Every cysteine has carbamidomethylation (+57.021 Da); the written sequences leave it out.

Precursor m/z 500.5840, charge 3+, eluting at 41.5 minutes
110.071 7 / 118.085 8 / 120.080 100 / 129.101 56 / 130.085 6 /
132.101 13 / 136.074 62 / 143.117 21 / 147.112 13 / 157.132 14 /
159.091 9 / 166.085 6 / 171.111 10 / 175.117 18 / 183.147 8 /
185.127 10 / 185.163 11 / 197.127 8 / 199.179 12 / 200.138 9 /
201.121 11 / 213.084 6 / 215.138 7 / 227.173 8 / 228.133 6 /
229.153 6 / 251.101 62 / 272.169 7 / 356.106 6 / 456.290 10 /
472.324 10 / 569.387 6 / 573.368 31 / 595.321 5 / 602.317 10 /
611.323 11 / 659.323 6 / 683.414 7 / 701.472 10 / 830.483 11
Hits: {"DYEEDFKTALLR": "strong"}
Modifications: none
Calculated mass: 1498.7304 Da
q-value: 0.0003
Measured neutral mass: 1498.730 Da
Residues the ladder does not order: D1-Y2, E3-F6, A9-L11
Fragment assignments:
immonium F: 120.080
a2: 251.101
immonium Y: 136.074
y5: 573.368
y1: 175.117
int AL-CO: 157.132
int LL-CO: 199.179
y10++: 611.323
y4: 472.324
y10-H2O++: 602.317
y6: 701.472
int AL: 185.127
int LL: 227.173

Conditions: Recorded for this sample: organism: human gut metagenome; material: feces (ex vivo cultured gut microbiota). The sample was digested using trypsin. MS/MS on Orbitrap Exploris 480, fragmentation by HCD.